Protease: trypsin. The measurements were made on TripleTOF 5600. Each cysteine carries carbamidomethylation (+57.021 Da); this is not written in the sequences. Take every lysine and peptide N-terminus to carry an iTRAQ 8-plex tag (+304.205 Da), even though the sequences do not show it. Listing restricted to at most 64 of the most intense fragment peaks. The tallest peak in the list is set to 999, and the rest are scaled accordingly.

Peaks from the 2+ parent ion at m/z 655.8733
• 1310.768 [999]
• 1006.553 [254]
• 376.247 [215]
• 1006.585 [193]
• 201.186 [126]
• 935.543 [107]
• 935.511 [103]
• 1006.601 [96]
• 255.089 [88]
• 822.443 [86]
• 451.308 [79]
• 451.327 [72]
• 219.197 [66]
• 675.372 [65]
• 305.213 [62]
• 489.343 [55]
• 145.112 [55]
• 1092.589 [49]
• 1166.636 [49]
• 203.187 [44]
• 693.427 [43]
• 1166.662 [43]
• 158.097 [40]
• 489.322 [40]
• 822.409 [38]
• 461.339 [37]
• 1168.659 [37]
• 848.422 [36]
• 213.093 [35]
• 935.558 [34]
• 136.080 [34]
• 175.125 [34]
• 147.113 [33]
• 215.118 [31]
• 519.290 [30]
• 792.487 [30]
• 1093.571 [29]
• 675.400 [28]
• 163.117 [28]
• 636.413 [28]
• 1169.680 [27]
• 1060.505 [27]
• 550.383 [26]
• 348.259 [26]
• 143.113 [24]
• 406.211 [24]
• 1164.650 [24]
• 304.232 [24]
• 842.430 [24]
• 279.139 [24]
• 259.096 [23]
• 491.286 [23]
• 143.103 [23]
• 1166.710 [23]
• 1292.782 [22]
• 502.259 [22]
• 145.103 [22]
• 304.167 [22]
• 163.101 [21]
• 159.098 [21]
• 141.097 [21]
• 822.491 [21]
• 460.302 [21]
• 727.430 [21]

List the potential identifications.
ALFGVISSGR
Confidence: secure

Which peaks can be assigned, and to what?
- 406.211: y4+
- 519.290: y5+
- 675.372: y7+
- 822.443: y8+
- 935.543: y9+
- 376.247: b1+
- 489.343: b2+
- 636.413: b3+
- 693.427: b4+
- 792.487: b5+
- 502.259: y5-NH3+
- 675.400: b4-H2O+
- 348.259: a1+
- 461.339: a2+
- 305.213: cleaved tag

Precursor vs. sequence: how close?
Computed m/z 655.8903, giving -26.0 ppm error.

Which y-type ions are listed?
y4, y5, y7, y8 and y9.

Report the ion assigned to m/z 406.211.
It is y4+ at m/z 406.211: the last 4 residues (SSGR), charge 1+.

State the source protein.
Uncharacterized protein (Ahy_B08g090036, A0A444XZG5), residues 56 to 65; it is shared, with other genes numbering 1.